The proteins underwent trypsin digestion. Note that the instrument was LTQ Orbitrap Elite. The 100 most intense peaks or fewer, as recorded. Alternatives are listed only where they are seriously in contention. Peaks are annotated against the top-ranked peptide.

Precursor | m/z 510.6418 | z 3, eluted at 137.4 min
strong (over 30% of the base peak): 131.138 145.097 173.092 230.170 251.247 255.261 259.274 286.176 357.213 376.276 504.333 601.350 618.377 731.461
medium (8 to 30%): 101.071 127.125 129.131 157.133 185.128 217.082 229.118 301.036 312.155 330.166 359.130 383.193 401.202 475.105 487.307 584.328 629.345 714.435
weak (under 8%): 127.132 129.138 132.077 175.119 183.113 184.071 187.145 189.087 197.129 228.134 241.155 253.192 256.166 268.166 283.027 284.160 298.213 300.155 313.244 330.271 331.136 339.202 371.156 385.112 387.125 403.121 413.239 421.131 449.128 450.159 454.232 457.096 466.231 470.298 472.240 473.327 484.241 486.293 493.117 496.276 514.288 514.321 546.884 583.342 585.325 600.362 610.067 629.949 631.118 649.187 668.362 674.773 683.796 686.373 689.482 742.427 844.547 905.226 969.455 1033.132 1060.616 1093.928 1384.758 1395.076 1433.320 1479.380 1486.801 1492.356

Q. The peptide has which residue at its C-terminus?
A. K, that is, lysine.

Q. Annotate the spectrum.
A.
ion	m/z
y1 +K[TMT6plex]	376.276
y2 +Q	504.333
y3 +N	618.377
y4 +I	731.461
y5 +I	844.547
y7 +DT	1060.616
b2 +TA	173.092
b3 +I	286.176
b4 +A	357.213
b5 +I	470.298
b7 +DT	686.373
y2-NH3	487.307
y3-H2O	600.362
y3-NH3	601.350
y4-NH3	714.435
b3-H2O	268.166
b4-H2O	339.202
b7-H2O	668.362
a2	145.097
int. AI-CO	157.133
int. AI	185.128
int. DT-CO	189.087
int. DT	217.082
int. IN	228.134
int. ID	229.118
int. AIA	256.166
int. IAI	298.213
int. AID	300.155
int. IDT-H2O	312.155
int. IDT	330.166
int. AIDT	401.202
int. IAID	413.239
imm(Q)	101.071
whole tag	230.170
tag reporter	127.125
tag reporter	127.132
tag reporter	129.131
tag reporter	129.138
tag reporter	131.138

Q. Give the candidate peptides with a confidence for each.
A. TAIAIDTIINQK[TMT6plex] (99%)

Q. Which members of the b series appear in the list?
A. b2, b3, b4, b5 and b7.

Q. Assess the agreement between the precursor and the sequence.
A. m/z (calc) = 510.6415; error = +0.5 ppm.